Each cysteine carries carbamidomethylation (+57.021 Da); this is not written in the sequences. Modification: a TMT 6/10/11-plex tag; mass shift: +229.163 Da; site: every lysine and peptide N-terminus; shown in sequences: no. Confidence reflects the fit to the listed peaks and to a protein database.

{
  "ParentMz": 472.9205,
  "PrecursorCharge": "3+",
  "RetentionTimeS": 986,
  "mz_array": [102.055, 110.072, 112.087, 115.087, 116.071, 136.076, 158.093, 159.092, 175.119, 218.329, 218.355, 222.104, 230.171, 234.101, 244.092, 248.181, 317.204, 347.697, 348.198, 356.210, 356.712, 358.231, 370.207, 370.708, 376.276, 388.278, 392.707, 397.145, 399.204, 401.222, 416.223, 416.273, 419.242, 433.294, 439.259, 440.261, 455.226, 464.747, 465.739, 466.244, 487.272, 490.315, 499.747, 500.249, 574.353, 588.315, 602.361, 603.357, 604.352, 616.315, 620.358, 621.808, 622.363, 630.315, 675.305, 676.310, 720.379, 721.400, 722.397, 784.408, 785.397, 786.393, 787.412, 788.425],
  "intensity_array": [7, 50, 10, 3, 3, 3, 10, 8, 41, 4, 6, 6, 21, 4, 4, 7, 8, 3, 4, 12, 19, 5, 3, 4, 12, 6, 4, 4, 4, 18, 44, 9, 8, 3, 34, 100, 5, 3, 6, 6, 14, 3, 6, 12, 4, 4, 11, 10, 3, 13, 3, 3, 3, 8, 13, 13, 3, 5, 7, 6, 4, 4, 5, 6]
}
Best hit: GAEEPERPFR
Confidence in the match: near certain
Modifications: only the fixed ones; Theoretical neutral mass: 1415.7360 Da; Error: +2.6 ppm; Backbone bonds with an ion: 5 of 9; Observed mass: 1415.740 Da
Marked peaks: 175.12 y1+, 230.17 intact tag, 401.22 y6++, 487.27 b3+, 616.32 b4+, 112.09 imm. R-NH3, 158.09 y1-NH3+, 419.24 y3+, 102.06 imm. E, 784.41 y6-NH3+, 466.24 y7++ 13C, 465.74 y7++, 358.23 b2+, 392.71 y6-NH3++

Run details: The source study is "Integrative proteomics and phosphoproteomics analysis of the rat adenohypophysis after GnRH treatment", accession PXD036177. Species of origin: Rattus norvegicus. Recorded for this sample: material: adenohypophysis; multiplexed conditions: negative control and GnRH (gonadorelin) treated. The proteins had been digested by trypsin. Instrument: Q Exactive HF; fragmentation: HCD.